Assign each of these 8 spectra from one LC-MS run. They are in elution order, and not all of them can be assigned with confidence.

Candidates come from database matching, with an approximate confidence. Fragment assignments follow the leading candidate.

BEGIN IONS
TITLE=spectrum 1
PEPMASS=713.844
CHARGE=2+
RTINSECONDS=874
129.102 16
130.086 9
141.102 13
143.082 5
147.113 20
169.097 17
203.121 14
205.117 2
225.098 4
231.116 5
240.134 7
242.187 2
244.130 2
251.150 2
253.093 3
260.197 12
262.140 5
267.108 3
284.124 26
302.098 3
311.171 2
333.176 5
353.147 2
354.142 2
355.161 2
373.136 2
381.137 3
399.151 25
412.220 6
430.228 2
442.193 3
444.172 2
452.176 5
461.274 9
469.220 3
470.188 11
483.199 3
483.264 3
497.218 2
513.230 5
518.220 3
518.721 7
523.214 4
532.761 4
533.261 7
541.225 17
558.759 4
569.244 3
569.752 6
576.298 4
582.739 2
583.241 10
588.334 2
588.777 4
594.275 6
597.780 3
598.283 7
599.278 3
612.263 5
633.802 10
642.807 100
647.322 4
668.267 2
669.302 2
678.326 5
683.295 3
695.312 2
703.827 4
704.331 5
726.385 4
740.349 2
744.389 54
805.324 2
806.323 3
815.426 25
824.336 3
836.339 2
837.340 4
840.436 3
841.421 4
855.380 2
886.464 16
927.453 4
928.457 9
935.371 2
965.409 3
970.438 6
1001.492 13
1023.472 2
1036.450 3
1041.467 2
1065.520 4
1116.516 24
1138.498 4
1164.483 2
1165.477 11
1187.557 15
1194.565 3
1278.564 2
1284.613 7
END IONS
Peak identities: 147.11 = y1 +K, 260.20 = y2 +I, 588.33 = y5 +QAE, 927.45 = y8 +SHD, 532.76 = y9^2+ +H, 231.12 = b2 +MV, 497.22 = b4 +EH, 836.34 = b7 +SHD, 518.22 = b9^2+ +QA, 1164.48 = b10 +E, 582.74 = b10^2+, 129.10 = y1-H2O, 130.09 = y1-NH3, 242.19 = y2-H2O, 203.12 = a2, 469.22 = a4, 703.83 = p-NH3^2+, 518.72 = b9^2+ 13C, 533.26 = y9^2+ 13C, 583.24 = b10^2+ 13C, 704.33 = p-NH3^2+ 13C, 837.34 = b7 13C, 928.46 = y8 13C, 1165.48 = b10 13C
Match: MVEHSHDQAEIK with an M+3 precursor
Probability: 80%

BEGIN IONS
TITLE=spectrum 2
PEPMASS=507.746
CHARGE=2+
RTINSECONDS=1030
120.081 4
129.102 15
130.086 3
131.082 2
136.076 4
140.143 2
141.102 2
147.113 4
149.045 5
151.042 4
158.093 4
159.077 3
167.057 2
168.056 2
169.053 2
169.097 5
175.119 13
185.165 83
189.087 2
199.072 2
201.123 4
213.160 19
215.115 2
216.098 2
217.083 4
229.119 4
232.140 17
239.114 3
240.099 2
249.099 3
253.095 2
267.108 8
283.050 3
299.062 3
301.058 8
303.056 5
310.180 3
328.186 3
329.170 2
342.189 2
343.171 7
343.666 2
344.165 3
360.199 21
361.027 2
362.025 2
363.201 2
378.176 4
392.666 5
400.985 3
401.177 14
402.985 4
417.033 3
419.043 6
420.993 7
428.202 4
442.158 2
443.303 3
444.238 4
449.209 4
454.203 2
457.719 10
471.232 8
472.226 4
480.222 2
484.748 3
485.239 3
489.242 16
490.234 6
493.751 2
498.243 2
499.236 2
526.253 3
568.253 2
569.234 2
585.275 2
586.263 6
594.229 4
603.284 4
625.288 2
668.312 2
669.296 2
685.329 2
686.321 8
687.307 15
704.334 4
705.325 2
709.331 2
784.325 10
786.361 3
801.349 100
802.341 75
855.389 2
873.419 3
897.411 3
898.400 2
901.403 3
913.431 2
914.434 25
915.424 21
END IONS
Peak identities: 175.12 = y1 +R, 232.14 = y2 +G, 360.20 = y3 +Q, 489.24 = y4 +E, 586.26 = y5 +N[-17.0265], 687.31 = y6 +T, 802.34 = y7 +D, 915.42 = y8 +L, 213.16 = b2 +VL, 328.19 = b3 +D, 526.25 = b5 +TN[-17.0265], 158.09 = y1-NH3, 215.12 = y2-NH3, 342.19 = y3-H2O, 343.17 = y3-NH3, 471.23 = y4-H2O, 568.25 = y5-H2O, 569.23 = y5-NH3, 669.30 = y6-H2O, 784.33 = y7-H2O, 392.67 = y7-H2O^2+, 897.41 = y8-H2O, 898.40 = y8-NH3, 449.21 = y8-H2O^2+, 310.18 = b3-H2O, 185.17 = a2, 499.24 = p-NH3^2+, 189.09 = internal DT-CO, 199.07 = internal TN[-17.0265], 201.12 = internal LD-CO, 217.08 = internal DT, 229.12 = internal LD
Match: VLDTN[-17.0265]EQGR
Probability: 70%

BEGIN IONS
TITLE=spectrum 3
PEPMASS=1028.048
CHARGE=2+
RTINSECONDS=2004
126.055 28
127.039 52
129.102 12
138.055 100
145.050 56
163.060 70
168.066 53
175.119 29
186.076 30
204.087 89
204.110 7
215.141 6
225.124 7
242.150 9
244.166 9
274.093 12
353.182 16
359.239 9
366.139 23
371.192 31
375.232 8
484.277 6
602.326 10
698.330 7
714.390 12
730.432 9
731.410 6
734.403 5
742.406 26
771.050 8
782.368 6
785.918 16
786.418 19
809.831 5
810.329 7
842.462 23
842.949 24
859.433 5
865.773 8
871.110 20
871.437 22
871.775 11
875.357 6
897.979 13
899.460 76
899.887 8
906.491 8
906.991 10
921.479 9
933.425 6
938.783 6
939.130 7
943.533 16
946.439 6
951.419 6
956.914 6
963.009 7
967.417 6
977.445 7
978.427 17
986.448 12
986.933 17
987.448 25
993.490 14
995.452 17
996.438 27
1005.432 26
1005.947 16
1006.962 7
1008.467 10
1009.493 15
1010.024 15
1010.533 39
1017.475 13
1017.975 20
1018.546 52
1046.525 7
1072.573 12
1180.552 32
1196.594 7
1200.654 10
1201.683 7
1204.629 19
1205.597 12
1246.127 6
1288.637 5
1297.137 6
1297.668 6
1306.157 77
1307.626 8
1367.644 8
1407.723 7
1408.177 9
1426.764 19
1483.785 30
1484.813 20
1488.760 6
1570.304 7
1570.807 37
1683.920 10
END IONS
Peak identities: 175.12 = y1 +R, 359.24 = y3 +AL, 602.33 = y5 +NE, 730.43 = y6 +K, 943.53 = y8 +NV, 1072.57 = y9 +E, 1200.65 = y10 +K, 1426.76 = y12 +PE, 1483.79 = y13 +G, 742.41 = y13^2+, 1570.81 = y14 +S, 785.92 = y14^2+, 1683.92 = y15 +L, 842.46 = y15^2+, 906.49 = y16^2+ +Q, 963.01 = y17^2+ +L, 371.19 = b3 +ELQ, 484.28 = b4 +L, 897.98 = y16-NH3^2+, 225.12 = b2-H2O, 353.18 = b3-H2O, 1307.63 = b12-NH3, 215.14 = a2, 1018.55 = p-H2O^2+, 786.42 = y14^2+ 13C, 906.99 = y16^2+ 13C
Match: ELQLSGPEKENVKNEALR with an M+1 precursor
Probability: 99%

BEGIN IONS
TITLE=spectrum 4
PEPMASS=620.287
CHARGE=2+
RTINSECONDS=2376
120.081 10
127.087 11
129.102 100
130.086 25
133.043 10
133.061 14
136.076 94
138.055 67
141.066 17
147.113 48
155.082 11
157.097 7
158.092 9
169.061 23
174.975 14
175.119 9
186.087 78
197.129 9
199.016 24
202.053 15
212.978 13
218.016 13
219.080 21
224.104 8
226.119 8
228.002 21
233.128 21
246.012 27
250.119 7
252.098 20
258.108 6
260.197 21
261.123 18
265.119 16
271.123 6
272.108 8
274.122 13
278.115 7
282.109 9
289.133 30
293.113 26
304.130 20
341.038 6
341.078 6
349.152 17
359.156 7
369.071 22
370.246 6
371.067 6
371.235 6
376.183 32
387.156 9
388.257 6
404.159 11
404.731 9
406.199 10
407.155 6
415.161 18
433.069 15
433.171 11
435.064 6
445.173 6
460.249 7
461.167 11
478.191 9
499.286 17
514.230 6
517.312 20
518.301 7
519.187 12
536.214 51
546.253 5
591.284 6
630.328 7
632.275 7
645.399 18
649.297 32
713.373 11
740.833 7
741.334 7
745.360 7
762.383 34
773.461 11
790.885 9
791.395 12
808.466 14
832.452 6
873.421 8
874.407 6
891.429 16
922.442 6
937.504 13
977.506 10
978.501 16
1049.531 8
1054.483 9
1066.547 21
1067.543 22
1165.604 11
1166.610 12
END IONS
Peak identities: 133.06 = y1 +N, 376.18 = y3 +KD, 536.21 = y4 +C[+57.0215], 649.30 = y5 +L, 762.38 = y6 +L, 891.43 = y7 +E, 1054.48 = y8 +Y, 186.09 = b2 +AN, 349.15 = b3 +Y, 478.19 = b4 +E, 591.28 = b5 +L, 359.16 = y3-NH3, 519.19 = y4-NH3, 632.28 = y5-NH3, 745.36 = y6-NH3, 873.42 = y7-H2O, 874.41 = y7-NH3, 169.06 = b2-NH3, 461.17 = b4-NH3, 158.09 = a2, 404.16 = internal C[+57.0215]KD, 406.20 = internal YEL, 407.16 = internal NYE, 133.04 = C(cam) immonium, 136.08 = Y immonium
Match: ANYELLC[+57.0215]KDN
Probability: 99%

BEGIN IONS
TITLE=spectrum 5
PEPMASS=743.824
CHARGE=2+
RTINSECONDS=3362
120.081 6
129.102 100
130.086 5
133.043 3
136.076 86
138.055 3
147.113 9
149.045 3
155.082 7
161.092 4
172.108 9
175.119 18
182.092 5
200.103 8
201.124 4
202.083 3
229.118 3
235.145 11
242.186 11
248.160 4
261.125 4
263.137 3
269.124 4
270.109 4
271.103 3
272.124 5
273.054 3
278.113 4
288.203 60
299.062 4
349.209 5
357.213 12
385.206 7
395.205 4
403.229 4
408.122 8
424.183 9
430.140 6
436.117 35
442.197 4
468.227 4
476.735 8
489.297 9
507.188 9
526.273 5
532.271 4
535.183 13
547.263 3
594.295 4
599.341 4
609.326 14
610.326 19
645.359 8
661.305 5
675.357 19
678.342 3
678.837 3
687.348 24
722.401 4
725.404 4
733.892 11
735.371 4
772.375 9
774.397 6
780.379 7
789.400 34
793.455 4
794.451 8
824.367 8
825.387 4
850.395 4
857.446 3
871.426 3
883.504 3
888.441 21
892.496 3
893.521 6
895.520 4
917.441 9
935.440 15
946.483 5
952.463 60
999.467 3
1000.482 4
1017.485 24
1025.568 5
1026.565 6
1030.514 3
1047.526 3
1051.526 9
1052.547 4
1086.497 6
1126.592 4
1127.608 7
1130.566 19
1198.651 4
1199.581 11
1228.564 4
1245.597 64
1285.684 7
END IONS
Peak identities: 147.11 = y1 +K, 489.30 = y3 +WR, 675.36 = y5 +GE, 789.40 = y6 +N, 395.21 = y6^2+, 952.46 = y7 +Y, 476.74 = y7^2+, 1051.53 = y8 +V, 526.27 = y8^2+, 273.05 = b2 +C[+39.9949]E, 436.12 = b3 +Y, 535.18 = b4 +V, 129.10 = y1-H2O, 130.09 = y1-NH3, 772.38 = y6-NH3, 935.44 = y7-NH3, 468.23 = y7-NH3^2+, 408.12 = a3, 507.19 = a4, 136.08 = Y immonium
Match: C[+39.9949]EYVYNGEWRK
Probability: 75%

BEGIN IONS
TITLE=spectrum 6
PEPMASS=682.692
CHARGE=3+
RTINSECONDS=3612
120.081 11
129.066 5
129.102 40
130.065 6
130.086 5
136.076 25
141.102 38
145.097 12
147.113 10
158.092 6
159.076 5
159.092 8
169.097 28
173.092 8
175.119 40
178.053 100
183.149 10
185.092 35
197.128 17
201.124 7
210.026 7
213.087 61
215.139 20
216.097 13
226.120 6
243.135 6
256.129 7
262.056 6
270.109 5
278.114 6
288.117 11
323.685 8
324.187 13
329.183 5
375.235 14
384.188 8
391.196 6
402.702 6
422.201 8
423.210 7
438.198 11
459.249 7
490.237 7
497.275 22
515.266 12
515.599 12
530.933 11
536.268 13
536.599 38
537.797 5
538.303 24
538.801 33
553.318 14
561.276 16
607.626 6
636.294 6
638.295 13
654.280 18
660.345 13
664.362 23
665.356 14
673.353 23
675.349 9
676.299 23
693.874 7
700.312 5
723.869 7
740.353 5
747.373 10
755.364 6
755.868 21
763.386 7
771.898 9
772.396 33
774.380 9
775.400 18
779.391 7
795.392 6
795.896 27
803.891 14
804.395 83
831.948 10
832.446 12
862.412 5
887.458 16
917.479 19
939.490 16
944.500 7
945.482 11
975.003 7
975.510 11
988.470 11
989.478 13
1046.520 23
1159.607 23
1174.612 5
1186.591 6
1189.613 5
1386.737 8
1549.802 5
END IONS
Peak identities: 175.12 = y1 +R, 490.24 = y4 +NSN, 561.28 = y5 +A, 676.30 = y6 +D, 804.40 = y7 +K, 402.70 = y7^2+, 917.48 = y8 +I, 459.25 = y8^2+, 1046.52 = y9 +E, 1159.61 = y10 +I, 1386.74 = y12 +NI, 693.87 = y12^2+, 1549.80 = y13 +Y, 775.40 = y13^2+, 831.95 = y14^2+ +L, 939.49 = y16^2+ +SQ, 975.00 = y17^2+ +A, 169.10 = b2 +PA, 256.13 = b3 +S, 384.19 = b4 +Q, 497.28 = b5 +L, 660.35 = b6 +Y, 774.38 = b7 +N, 887.46 = b8 +I, 158.09 = y1-NH3, 141.10 = a2, 329.18 = internal SQL, 391.20 = internal LYN, 136.08 = Y immonium, 832.45 = y14^2+ 13C, 975.51 = y17^2+ 13C
Match: PASQLYNIIEIKDANSNR
Probability: 99%

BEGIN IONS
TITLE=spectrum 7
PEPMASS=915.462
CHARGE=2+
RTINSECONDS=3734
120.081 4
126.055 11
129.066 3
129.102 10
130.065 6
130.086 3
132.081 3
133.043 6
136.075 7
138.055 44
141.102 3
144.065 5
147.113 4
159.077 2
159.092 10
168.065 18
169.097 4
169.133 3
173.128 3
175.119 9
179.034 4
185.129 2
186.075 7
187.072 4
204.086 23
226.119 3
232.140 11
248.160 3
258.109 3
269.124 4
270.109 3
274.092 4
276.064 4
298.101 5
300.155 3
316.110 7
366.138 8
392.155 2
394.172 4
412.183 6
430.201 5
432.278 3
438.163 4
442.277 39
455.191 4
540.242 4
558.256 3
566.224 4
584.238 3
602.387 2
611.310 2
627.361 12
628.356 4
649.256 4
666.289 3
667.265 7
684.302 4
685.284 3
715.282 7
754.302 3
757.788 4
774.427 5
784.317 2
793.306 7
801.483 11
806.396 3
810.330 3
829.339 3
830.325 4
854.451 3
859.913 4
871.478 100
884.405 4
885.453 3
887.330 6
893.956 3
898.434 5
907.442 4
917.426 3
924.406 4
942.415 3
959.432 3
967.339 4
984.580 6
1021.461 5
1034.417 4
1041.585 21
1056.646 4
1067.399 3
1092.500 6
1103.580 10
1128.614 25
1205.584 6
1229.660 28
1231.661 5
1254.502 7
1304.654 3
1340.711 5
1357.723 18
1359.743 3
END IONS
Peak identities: 175.12 = y1 +R, 232.14 = y2 +G, 442.28 = y4 +PI, 627.36 = y6 +GQ, 774.43 = y7 +F, 871.48 = y8 +P, 1041.59 = y10 +GL, 1128.61 = y11 +S, 1229.66 = y12 +T, 187.07 = b2 +EG, 316.11 = b3 +E, 959.43 = b9, 854.45 = y8-NH3, 298.10 = b3-H2O, 455.19 = b4-NH3, 584.24 = b5-NH3, 684.30 = b6-H2O, 685.28 = b6-NH3, 829.34 = b8-NH3, 942.42 = b9-NH3, 159.08 = a2, 226.12 = internal QP, 120.08 = F immonium
Match: EGERQ[+0.9840]TSGLPFGQPIGR
Probability: 90%

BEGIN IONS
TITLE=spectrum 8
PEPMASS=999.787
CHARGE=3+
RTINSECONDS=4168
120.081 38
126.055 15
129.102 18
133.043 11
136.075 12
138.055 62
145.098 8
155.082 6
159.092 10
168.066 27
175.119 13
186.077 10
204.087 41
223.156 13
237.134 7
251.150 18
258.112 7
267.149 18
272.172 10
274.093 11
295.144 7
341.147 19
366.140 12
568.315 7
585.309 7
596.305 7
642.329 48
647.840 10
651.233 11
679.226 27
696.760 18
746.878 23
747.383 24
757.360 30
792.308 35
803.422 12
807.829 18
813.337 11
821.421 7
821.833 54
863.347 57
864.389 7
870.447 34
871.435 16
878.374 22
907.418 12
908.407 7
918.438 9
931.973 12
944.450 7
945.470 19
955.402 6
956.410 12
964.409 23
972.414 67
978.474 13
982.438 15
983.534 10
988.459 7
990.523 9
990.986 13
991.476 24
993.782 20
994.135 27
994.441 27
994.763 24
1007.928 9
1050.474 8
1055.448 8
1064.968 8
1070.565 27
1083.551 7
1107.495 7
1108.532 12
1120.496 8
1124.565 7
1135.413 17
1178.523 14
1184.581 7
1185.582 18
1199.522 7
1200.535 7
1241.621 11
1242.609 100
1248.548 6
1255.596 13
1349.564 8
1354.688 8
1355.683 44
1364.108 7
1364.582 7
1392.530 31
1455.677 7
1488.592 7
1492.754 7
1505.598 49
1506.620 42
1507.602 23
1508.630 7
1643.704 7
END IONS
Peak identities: 175.12 = y1 +R, 272.17 = y2 +P, 585.31 = y6, 642.33 = y7 +G, 757.36 = y8 +D, 870.45 = y9 +L, 983.53 = y10 +L, 1070.57 = y11 +S, 1184.58 = y12 +N, 1241.62 = y13 +G, 1354.69 = y14 +I, 1135.41 = b9, 1392.53 = b12 +GAE, 696.76 = b12^2+, 1505.60 = b13 +I, 821.83 = b14^2+ +H, 878.37 = b15^2+ +I, 1120.50 = b20^2+, 1488.59 = b13-NH3, 955.40 = b17-NH3^2+, 1055.45 = b19-NH3^2+, 993.78 = p-NH3^3+, 133.04 = C(cam) immonium, 1185.58 = y12 13C, 1355.68 = y14 13C
Match: EDC[+57.0215]C[+57.0215]ADRLN[+0.9840]GAEIHIGNSLLDGGAANPR with an M+1 precursor
Probability: 80%
Not ruled out: EDC[+57.0215]C[+57.0215]ADRLNGAEIHIGN[+0.9840]SLLDGGAANPR with an M+1 precursor (prob. 5%)

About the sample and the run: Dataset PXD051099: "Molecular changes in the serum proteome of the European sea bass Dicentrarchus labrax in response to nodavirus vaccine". The sample under study is from Dicentrarchus labrax. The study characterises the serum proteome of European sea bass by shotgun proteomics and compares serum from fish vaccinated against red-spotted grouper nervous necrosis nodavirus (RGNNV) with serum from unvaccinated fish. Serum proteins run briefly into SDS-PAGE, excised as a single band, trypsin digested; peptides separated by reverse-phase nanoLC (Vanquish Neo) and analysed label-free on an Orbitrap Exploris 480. Recorded for this sample: material: blood serum. The proteins were cleaved with trypsin. Analysis was carried out on Orbitrap Exploris 480.